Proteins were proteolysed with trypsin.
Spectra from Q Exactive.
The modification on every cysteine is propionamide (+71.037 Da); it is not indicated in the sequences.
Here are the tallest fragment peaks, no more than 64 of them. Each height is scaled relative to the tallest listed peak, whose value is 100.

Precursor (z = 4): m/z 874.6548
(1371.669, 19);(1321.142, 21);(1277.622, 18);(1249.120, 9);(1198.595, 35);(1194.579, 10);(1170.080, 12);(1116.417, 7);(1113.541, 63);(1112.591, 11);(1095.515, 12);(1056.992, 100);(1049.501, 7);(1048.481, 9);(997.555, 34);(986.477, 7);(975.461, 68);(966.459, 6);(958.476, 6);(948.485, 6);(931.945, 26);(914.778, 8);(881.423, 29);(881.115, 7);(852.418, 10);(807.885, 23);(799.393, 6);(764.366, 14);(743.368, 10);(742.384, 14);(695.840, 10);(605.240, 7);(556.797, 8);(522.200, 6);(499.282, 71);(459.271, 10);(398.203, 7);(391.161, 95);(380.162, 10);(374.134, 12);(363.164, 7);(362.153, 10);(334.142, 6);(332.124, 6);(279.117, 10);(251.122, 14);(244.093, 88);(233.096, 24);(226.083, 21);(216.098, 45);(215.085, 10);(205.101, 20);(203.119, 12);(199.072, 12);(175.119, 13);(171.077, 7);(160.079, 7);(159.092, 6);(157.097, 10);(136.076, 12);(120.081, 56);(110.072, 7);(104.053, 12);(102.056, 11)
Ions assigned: 175.119 (y1 +R), 459.271 (y4 +VGQ), 742.384 (y7 +PGE), 997.555 (y9 +VR), 499.282 (y9^2), 1112.591 (y10 +D), 556.797 (y10^2), 695.840 (y12^2 +YD), 764.366 (y13^2 +H), 807.885 (y14^2 +S), 881.423 (y15^2 +F), 931.945 (y16^2 +T), 975.461 (y17^2 +S), 1056.992 (y18^2 +Y), 1113.541 (y19^2 +L), 1170.080 (y20^2 +L), 1198.595 (y21^2 +G), 799.393 (y21^3), 1249.120 (y22^2 +T), 1277.622 (y23^2 +G), 1321.142 (y24^2 +S), 1371.669 (y25^2 +T), 914.778 (y25^3), 244.093 (b2 +NE), 391.161 (b3 +F), 522.200 (b4 +M), 966.459 (y17-H2O^2), 1048.481 (y18-NH3^2), 226.083 (b2-H2O), 374.134 (b3-NH3), 605.240 (b5-H2O), 216.098 (a2), 363.164 (a3), 157.097 (internal VG), 205.101 (internal MT-CO), 215.085 (internal MT-H2O), 233.096 (internal MT), 251.122 (internal FM-CO), 279.117 (internal FM), 334.142 (internal TMT), 362.153 (internal FMT-H2O), 380.162 (internal FMT), 102.056 (imm E), 104.053 (imm M), 110.072 (imm H), 120.081 (imm F), 136.076 (imm Y)
Suggested sequence: NEFMTMTSGTGLLYSTFSHYDDVRPGEVGQR (0.99)
Calculated mass: 3494.5871 Da | Error: +0.9 ppm | Bonds covered: 22 of 30 | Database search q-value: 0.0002 | Neutral mass: 3494.590 Da